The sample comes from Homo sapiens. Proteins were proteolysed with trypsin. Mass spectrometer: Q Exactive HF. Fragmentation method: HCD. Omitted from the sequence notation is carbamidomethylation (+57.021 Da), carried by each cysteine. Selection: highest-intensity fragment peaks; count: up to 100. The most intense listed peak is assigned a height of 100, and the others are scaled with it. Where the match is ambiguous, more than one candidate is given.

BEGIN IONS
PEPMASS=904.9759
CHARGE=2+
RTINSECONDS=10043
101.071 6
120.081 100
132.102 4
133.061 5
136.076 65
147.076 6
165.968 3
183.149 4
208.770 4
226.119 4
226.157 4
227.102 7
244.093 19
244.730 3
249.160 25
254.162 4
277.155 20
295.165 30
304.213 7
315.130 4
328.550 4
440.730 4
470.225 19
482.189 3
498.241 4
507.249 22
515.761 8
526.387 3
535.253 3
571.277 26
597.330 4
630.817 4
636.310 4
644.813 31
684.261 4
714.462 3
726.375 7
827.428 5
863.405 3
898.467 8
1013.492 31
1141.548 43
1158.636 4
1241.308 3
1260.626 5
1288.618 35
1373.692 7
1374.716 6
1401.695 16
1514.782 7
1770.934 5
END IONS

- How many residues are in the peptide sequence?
  Peptide length = 15 residues.

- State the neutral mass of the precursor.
  Mass (neutral) 1807.937 Da, computed as (m/z − 1.00728) × 2.

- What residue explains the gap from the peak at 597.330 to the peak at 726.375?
  The residue mass of glutamate (E) is 129.043, which matches the gap of 129.045.

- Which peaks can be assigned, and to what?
  132.10 -> y1, 295.17 -> y2, 254.16 -> b2, 597.33 -> b5, 726.38 -> b6, 827.43 -> b7, 898.47 -> b8, 1013.49 -> b9, 507.25 -> b9 2+, 1141.55 -> b10, 571.28 -> b10 2+, 1288.62 -> b11, 644.81 -> b11 2+, 1401.70 -> b12, 1514.78 -> b13, 277.16 -> y2-H2O, 440.73 -> b8-H2O 2+, 498.24 -> b9-H2O 2+, 1260.63 -> a11, 227.10 -> internal-PE, 244.09 -> internal-DQ, 315.13 -> internal-ADQ, 101.07 -> imm. Q, 120.08 -> imm. F, 136.08 -> imm. Y

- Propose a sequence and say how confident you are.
  RPELTETADQFILYL
Posterior probability: 99%

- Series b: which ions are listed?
  b2, b5, b6, b7, b8, b9, b10, b11, b12 and b13.

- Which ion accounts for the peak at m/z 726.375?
  At m/z 726.375: b6, corresponding to the first 6 residues (RPELTE), charge 1+.

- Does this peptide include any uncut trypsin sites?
  There are none.

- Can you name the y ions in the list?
  y1 and y2.